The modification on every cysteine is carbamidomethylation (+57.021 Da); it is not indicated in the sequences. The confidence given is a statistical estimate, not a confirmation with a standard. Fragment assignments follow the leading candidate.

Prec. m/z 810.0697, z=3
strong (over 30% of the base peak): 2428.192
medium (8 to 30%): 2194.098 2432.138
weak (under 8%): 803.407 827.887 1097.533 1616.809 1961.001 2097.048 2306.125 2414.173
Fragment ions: no assignments
Peptide call: unknown

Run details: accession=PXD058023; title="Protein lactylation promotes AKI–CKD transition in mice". The sample was obtained from Mus musculus. Sample details: material: kidney. Peptides were produced with trypsin as the protease. Data were collected on timsTOF Pro. Peaks come from MaxQuant's processed lists, in which most multiply charged fragments are given as 1+.